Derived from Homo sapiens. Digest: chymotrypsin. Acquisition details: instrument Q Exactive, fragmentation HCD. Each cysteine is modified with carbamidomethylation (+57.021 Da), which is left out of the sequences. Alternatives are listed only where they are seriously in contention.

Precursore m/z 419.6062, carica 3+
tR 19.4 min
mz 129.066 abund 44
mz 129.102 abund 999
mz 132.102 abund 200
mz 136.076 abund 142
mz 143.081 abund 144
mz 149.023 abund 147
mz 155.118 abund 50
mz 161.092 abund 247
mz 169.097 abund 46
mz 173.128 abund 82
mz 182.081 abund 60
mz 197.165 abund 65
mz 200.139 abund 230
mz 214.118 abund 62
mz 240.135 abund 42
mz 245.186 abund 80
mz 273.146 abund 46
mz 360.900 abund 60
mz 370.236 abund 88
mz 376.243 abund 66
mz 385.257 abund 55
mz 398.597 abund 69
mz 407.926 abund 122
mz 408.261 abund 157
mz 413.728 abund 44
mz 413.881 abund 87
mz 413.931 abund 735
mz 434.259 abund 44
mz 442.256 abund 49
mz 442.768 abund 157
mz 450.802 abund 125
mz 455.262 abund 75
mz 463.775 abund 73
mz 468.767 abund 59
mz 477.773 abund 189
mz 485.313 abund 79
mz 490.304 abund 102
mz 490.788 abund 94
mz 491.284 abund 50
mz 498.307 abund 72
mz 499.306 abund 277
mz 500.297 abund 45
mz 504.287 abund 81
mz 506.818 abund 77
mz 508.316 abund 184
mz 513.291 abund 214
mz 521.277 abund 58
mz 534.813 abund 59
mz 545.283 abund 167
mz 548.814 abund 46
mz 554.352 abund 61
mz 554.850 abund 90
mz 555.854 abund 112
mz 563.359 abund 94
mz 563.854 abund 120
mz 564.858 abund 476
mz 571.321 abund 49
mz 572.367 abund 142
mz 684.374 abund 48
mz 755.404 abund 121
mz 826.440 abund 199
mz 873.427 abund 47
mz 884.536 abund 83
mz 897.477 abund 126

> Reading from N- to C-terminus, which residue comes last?
It is leucine or isoleucine (L/I).

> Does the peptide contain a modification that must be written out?
No modification to report.

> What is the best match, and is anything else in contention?
#1 KLDKDRKKIL (99%)

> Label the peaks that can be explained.
132.102 y1, 245.186 y2, 413.931 precursor-17^3+, 434.259 b7-17^2+, 442.768 b7^2+, 450.802 y7^2+, 485.313 b4, 498.307 b8-17^2+, 499.306 y8-18^2+, 506.818 b8^2+, 508.316 y8^2+, 554.352 b9-18^2+, 554.850 b9-17^2+, 555.854 y9-18^2+, 563.359 b9^2+, 564.858 y9^2+, 884.536 b7

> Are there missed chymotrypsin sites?
1 in total, after L2.

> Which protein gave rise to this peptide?
Ribosomal protein uL24-like (RPL26L1, Q9UNX3), residues 110 to 119; the same sequence is also encoded elsewhere (other genes: 1).

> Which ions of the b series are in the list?
b4, b7, b8 and b9.

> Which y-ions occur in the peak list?
y1, y2, y7, y8 and y9.